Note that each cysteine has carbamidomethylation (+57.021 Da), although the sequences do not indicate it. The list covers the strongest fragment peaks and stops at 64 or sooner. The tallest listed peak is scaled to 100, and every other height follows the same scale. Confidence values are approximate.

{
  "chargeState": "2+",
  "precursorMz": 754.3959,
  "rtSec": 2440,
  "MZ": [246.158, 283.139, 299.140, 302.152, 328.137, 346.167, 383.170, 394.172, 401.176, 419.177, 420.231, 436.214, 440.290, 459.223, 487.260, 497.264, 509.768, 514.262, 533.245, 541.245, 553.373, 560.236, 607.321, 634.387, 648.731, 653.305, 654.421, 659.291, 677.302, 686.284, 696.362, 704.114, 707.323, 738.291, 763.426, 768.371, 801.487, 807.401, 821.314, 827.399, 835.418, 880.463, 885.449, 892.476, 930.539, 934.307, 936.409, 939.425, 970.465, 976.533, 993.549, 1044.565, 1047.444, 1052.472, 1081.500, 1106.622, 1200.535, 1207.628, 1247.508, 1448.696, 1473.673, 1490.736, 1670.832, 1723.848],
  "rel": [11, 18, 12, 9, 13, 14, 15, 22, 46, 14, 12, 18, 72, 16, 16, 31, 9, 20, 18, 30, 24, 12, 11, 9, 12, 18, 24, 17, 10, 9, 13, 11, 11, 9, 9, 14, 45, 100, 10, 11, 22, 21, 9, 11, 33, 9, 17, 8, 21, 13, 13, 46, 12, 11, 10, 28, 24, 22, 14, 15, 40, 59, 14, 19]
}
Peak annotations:
* 283.139 = b3-H2O+
* 440.290 = y4+
* 553.373 = y5+
* 560.236 = b5-H2O+
* 654.421 = y6+
* 801.487 = y7+
* 930.539 = y8+
* 1044.565 = y9+
* 1207.628 = y10+
Call: VSNYNEFTIPVPK
Match confidence: 0.99
Molecular formula: C70H106N16O21 | Mass error: +3.6 ppm | Matched intensity: 23% | Cleavages seen: 7 of 12 | Protein match: Glutamate synthase (NADH) small subunit (SAMN05444388_106101, A0A1M5PXA3) | Location: 24-36 | Protein's organism: Flavobacterium johnsoniae | Order taken from the database: V1-N3, P10-K13

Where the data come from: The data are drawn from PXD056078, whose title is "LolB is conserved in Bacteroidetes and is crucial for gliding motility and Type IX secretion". Derived from Flavobacterium johnsoniae. Proteins were cut into peptides with trypsin. The data come from timsTOF Pro.